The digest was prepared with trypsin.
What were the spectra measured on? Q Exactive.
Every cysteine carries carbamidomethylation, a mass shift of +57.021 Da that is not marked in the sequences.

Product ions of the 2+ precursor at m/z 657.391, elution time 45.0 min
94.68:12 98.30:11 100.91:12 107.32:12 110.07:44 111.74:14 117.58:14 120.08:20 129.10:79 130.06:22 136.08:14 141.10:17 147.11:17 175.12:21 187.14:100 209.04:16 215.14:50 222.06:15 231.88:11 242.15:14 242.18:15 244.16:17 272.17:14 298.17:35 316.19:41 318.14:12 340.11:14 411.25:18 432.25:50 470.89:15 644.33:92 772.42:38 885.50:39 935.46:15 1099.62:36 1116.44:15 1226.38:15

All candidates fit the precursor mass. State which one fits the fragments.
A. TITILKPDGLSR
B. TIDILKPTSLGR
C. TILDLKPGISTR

Final answer: A, TITILKPDGLSR.

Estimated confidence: confident, 99%
Interpreted peaks: 187.14 = a(2) | 644.33 = y(6) | 215.14 = b(2) | 432.25 = y(4) | 316.19 = b(3) | 885.50 = y(8) | 772.42 = y(7) | 298.17 = b(3)-H2O | 175.12 = y(1) | 411.25 = b(4)-H2O | 242.18 = internal LK